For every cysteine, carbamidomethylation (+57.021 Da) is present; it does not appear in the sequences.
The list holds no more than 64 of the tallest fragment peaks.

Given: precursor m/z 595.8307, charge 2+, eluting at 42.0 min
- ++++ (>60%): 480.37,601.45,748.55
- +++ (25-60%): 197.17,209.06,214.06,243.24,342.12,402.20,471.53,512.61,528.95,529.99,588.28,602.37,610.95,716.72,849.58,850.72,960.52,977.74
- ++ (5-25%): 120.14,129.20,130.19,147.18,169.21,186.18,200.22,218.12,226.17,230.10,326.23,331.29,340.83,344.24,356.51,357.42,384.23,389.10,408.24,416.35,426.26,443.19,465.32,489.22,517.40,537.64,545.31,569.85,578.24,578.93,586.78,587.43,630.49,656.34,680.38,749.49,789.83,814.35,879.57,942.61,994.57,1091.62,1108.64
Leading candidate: VNQTFAQALAK (99%)
Modifications: none
Molecular formula: C53H87N15O16
Precursor mass error: +1.1 ppm
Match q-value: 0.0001
Protein match: Trehalose-6-phosphate synthase (otsA, A0A1S1P7S5)
Residues: 112-122
Measured neutral mass: 1189.647 Da
Stretches of unproven order: A6-Q7
Peaks accounted for: 120.14 (imm. F), 129.20 (y(1)-H2O), 147.18 (y(1)), 186.18 (a(2)), 197.17 (b(2)-NH3), 200.22 (y(2)-H2O), 214.06 (b(2)), 218.12 (y(2)), 331.29 (y(3)), 342.12 (b(3)), 384.23 (y(4)-H2O), 402.20 (y(4)), 426.26 (b(4)-NH3), 443.19 (b(4)), 586.78 (prec-H2O++), 601.45 (y(6)), 602.37 (y(6) 13C), 748.55 (y(7)), 749.49 (y(7) 13C), 849.58 (y(8)), 977.74 (y(9)), 1091.62 (y(10))

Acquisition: The biological material was derived from Methylorubrum extorquens PA1. Recorded for this sample: strain: PA1; material: bacterial cells. The protease used was trypsin. Data were collected with HCD fragmentation on Orbitrap Fusion. Fragment m/z values are accurate only to about 0.5.